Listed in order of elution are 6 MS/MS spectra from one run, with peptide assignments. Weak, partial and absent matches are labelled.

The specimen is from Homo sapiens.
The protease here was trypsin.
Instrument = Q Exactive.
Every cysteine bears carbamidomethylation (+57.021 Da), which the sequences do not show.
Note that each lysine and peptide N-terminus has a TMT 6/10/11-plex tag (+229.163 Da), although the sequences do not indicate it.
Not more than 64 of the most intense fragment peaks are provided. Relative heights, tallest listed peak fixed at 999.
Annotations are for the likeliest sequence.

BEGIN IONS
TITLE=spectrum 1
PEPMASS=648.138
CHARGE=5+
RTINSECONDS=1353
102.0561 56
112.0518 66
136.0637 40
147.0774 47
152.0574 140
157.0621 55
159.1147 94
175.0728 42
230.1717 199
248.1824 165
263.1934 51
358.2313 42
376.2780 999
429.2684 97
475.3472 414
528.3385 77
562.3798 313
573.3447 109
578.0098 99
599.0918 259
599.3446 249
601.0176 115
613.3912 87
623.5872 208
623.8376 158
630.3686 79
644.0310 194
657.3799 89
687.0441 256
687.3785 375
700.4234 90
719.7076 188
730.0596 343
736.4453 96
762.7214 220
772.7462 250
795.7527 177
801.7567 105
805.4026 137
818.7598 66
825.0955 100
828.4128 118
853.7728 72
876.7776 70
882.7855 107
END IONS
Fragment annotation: 376.2780 = y(1) | 475.3472 = y(2) | 562.3798 = y(3) | 736.4453 = y(5) | 358.2313 = b(1) | 429.2684 = b(2) | 528.3385 = b(3) | 657.3799 = b(4) | 573.3447 = b(6)^2 | 630.3686 = b(7)^2 | 578.0098 = b(9)^3 | 102.0561 = immonium E | 230.1717 = intact tag
Sequences that fit:
1) QAVEMKNDKSEEEQS(+79.97)SSSVK (50%)
2) QAVEMKNDKS(+79.97)EEEQSSSSVK (40%)
Localization is not certain.

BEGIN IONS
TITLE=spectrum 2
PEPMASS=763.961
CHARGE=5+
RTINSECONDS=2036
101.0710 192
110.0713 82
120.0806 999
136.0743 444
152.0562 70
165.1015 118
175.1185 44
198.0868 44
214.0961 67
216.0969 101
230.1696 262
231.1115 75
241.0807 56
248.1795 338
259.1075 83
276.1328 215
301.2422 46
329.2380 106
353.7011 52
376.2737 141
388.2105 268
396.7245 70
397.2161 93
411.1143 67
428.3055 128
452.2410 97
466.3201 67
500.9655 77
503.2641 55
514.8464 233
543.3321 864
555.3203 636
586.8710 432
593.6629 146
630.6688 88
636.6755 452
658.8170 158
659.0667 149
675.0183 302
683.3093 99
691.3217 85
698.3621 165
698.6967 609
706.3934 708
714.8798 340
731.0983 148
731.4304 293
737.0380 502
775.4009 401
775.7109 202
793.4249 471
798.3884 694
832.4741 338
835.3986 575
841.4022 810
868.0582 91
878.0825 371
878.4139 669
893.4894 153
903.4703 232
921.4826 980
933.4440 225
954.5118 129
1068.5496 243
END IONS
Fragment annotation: 376.2737 = y(1) | 466.3201 = y(4)^2 | 514.8464 = y(5)^2 | 586.8710 = y(7)^2 | 500.9655 = y(10)^3 | 832.4741 = y(11)^2 | 555.3203 = y(11)^3 | 593.6629 = y(12)^3 | 954.5118 = y(13)^2 | 636.6755 = y(13)^3 | 675.0183 = y(14)^3 | 698.6967 = y(15)^3 | 737.0380 = y(16)^3 | 329.2380 = b(1) | 428.3055 = b(2) | 543.3321 = b(3) | 706.3934 = b(4) | 793.4249 = b(5) | 921.4826 = b(6) | 1068.5496 = b(7) | 903.4703 = b(6)-H2O | 301.2422 = a(1) | 893.4894 = a(6) | 198.0868 = int SQ-H2O | 216.0969 = int SQ | 276.1328 = int QF | 101.0710 = immonium Q | 120.0806 = immonium F | 136.0743 = immonium Y | 230.1696 = intact tag
Sequences that fit:
1) VVDYSQFQES(+79.97)DDADEDYGRDSGPPTKK (99%)

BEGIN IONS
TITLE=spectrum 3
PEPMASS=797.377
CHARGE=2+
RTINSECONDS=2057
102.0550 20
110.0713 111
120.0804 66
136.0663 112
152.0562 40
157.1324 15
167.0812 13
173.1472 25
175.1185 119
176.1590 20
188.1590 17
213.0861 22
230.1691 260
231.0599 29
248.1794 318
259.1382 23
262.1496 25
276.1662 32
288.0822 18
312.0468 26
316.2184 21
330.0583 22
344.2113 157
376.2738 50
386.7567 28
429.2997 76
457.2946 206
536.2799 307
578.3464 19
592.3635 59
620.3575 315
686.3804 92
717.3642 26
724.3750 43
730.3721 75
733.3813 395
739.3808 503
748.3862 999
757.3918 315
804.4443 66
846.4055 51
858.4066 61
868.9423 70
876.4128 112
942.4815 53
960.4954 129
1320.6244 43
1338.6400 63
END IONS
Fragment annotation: 175.1185 = y(1) | 276.1662 = y(2) | 536.2799 = y(4) | 344.2113 = b(1) | 457.2946 = b(2) | 620.3575 = b(3) | 804.4443 = b(5) | 259.1382 = y(2)-NH3 | 876.4128 = y(8)-H3PO4 | 960.4954 = b(7)-H3PO4 | 316.2184 = a(1) | 429.2997 = a(2) | 592.3635 = a(3) | 748.3862 = parent-H3PO4^2 | 230.1691 = intact tag
Sequences that fit:
1) NLYPSSS(+79.97)PYTR (85%)
2) NLYPSS(+79.97)SPYTR (10%)
Localization is not certain.

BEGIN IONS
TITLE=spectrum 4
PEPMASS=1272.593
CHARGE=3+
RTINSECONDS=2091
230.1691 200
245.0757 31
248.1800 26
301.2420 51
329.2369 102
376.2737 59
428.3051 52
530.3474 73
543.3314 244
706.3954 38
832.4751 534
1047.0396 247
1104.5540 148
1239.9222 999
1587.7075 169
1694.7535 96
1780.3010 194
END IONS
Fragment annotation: 376.2737 = y(1) | 832.4751 = y(11)^2 | 1694.7535 = y(25)^2 | 329.2369 = b(1) | 428.3051 = b(2) | 543.3314 = b(3) | 706.3954 = b(4) | 301.2420 = a(1) | 245.0757 = int DE | 230.1691 = intact tag
Sequences that fit:
1) VVDYS(+79.97)QFQESDDADEDYGRDSGPPTKK (40%)
2) VVDYSQFQES(+79.97)DDADEDYGRDSGPPTKK (20%)
Localization is not certain.

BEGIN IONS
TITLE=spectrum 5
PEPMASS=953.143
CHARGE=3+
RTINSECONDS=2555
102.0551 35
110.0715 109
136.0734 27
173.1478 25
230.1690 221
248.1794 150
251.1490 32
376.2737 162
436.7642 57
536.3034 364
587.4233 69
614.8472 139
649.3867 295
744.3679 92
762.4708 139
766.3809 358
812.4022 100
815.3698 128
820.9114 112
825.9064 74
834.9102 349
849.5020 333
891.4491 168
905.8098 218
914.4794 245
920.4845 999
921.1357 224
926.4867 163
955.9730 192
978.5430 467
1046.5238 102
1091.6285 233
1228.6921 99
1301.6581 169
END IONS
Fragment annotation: 376.2737 = y(1) | 536.3034 = y(2) | 649.3867 = y(3) | 762.4708 = y(4) | 849.5020 = y(5) | 978.5430 = y(6) | 1091.6285 = y(7) | 1228.6921 = y(8) | 614.8472 = y(8)^2 | 587.4233 = b(1) | 815.3698 = b(10)^2 | 436.7642 = b(4)-H3PO4^2 | 766.3809 = b(10)-H3PO4^2 | 834.9102 = b(11)-H3PO4^2 | 891.4491 = b(12)-H3PO4^2 | 955.9730 = b(13)-H3PO4^2 | 920.4845 = parent-H3PO4^3 | 251.1490 = int HL | 102.0551 = immonium E | 110.0715 = immonium H | 230.1690 = intact tag
Sequences that fit:
1) KTS(+79.97)DANETEDHLESLICK (70%)
2) KT(+79.97)SDANETEDHLESLICK (25%)
Localization is not certain.

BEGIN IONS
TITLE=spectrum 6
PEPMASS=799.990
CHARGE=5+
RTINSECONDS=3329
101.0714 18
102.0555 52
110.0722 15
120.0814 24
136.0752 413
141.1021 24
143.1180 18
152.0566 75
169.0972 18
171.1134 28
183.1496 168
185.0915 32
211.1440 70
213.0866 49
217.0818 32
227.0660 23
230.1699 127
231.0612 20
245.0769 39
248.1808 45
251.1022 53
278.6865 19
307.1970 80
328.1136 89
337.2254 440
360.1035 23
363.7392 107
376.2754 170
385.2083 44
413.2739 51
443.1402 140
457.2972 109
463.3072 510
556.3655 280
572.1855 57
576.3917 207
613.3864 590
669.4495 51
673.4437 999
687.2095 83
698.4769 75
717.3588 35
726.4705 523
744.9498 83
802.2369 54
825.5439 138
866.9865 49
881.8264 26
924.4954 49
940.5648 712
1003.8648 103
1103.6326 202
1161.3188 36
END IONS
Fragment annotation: 376.2754 = y(1) | 463.3072 = y(2) | 576.3917 = y(3) | 673.4437 = y(4) | 337.2254 = y(4)^2 | 744.9498 = y(9)^2 | 866.9865 = y(11)^2 | 924.4954 = y(12)^2 | 457.2972 = b(3) | 556.3655 = b(4) | 613.3864 = b(5) | 726.4705 = b(6) | 825.5439 = b(7) | 940.5648 = b(8) | 1103.6326 = b(9) | 698.4769 = a(6) | 143.1180 = int GL-CO | 171.1134 = int GL | 183.1496 = int LP-CO | 185.0915 = int PD-CO | 211.1440 = int LP | 213.0866 = int PD | 217.0818 = int DT | 227.0660 = int DE-H2O | 231.0612 = int DD | 245.0769 = int DE | 328.1136 = int PDD | 360.1035 = int DDE | 385.2083 = int GLVD | 443.1402 = int PDDD | 572.1855 = int PDDDE | 687.2095 = int PDDDED | 717.3588 = int DEDK | 102.0555 = immonium E | 136.0752 = immonium Y | 230.1699 = intact tag
Sequences that fit:
1) GGLVGLVDYPDDDEDDDEDEDKEDTLPLSK (90%)